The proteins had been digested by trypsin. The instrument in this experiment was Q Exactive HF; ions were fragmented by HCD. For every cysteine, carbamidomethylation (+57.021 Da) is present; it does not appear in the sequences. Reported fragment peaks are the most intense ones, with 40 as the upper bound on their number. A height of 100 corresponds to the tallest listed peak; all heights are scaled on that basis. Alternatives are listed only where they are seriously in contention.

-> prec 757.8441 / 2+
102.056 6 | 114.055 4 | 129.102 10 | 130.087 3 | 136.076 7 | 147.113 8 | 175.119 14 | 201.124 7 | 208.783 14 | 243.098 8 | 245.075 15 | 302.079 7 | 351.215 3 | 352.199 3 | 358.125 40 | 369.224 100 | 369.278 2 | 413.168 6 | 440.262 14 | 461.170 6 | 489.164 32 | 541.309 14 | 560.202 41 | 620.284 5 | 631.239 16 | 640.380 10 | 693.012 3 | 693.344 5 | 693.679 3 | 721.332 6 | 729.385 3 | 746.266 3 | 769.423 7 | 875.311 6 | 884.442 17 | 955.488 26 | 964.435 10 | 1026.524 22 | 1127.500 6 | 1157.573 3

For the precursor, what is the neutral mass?
It comes to 1513.674 Da, via (m/z − 1.00728) × 2.

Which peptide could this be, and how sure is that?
{"[+42.0106]-AEDMAADEVTAPPR": "99%"}

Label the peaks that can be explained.
102.056  immonium E
114.055  b1
175.119  y1
201.124  internal VT
243.098  b2
245.075  internal ED
351.215  y3-18
352.199  y3-17
358.125  b3
369.224  y3
440.262  y4
461.170  a4
489.164  b4
541.309  y5
560.202  b5
631.239  b6
640.380  y6
746.266  b7
769.423  y7
875.311  b8
884.442  y8
955.488  y9
1026.524  y10
1157.573  y11

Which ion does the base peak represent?
The peak at m/z 369.224 is the ion y3, which here means the last 3 residues (PPR), charge 1+.